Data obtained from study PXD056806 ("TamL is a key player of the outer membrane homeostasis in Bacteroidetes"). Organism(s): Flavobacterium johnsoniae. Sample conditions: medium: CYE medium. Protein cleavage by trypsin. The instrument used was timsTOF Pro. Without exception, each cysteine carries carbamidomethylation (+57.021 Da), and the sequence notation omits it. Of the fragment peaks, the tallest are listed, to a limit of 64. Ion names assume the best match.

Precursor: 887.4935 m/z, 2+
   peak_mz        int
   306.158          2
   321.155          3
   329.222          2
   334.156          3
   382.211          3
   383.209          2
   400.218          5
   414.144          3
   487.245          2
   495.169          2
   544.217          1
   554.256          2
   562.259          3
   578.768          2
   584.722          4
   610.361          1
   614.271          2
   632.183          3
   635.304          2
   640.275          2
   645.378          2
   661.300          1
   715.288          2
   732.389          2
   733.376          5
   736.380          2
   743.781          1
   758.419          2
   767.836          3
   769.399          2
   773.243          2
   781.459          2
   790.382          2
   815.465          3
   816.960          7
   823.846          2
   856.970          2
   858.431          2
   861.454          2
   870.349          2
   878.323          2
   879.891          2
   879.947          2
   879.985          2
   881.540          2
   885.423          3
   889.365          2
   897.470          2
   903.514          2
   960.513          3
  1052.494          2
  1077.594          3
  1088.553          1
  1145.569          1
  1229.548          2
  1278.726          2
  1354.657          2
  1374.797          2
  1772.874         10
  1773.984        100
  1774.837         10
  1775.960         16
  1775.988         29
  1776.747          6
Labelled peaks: 645.378 y6, 815.465 y8, 1077.594 y10, 1374.797 y13, 400.218 b4, 610.361 b6, 382.211 b4-H2O, 1773.984 precursor
Matches:
#1 AAKEPLSYVGINSVGLR 0.90
Mods: none; Molecular formula: C79H132N22O24; Precursor error: -3.4 ppm; Backbone bonds with an ion: 5 of 16; Neutral mass: 1772.972 Da; Order taken from the database: A1-E4, P5-L6, Y8-V9, G10-I11, N12-R17